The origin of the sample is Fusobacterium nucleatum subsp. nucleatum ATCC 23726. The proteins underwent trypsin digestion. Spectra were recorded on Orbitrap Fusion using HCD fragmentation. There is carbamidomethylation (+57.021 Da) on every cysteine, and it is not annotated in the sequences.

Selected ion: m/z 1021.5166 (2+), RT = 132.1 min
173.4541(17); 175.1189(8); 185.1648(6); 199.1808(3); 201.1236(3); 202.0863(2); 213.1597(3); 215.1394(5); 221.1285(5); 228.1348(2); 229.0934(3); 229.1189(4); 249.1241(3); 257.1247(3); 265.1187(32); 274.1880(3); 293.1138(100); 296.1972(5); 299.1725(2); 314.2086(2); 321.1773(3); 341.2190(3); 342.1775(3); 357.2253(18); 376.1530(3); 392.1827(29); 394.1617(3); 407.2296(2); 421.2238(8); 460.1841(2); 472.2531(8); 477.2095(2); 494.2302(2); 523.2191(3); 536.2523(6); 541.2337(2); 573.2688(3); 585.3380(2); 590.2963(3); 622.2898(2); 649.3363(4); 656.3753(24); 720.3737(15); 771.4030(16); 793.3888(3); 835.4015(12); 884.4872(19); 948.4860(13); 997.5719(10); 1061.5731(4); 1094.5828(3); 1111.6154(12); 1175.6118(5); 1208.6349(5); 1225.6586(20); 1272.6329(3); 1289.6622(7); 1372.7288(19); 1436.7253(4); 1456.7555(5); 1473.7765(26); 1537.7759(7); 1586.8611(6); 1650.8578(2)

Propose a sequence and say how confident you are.
YEVITFNNLLDAIDM(ox)VR [confident]

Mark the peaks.
175.1189  y1
185.1648  internal VI-CO
201.1236  internal EV-CO
213.1597  internal VI
215.1394  internal IT
221.1285  internal TF-CO
228.1348  internal NL
229.0934  internal NN
229.1189  internal EV
249.1241  internal TF
265.1187  a2
274.1880  y2
293.1138  b2
296.1972  internal VIT-H2O
314.2086  internal VIT
341.2190  internal NLL
342.1775  internal NNL
357.2253  y3-CH4SO
376.1530  internal IDM(ox)
392.1827  b3
421.2238  y3
472.2531  y4-CH4SO
477.2095  internal TFNN
536.2523  y4
585.3380  y5-CH4SO
649.3363  y5
656.3753  y6-CH4SO
720.3737  y6
771.4030  y7-CH4SO
835.4015  y7
884.4872  y8-CH4SO
948.4860  y8
997.5719  y9-CH4SO
1061.5731  y9
1111.6154  y10-CH4SO
1175.6118  y10
1225.6586  y11-CH4SO
1272.6329  y11-NH3
1289.6622  y11
1372.7288  y12-CH4SO
1436.7253  y12
1473.7765  y13-CH4SO
1537.7759  y13
1586.8611  y14-CH4SO
1650.8578  y14

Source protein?
Sigma-54 interaction domain protein (atoC, D5RBS7), residues 26 to 42.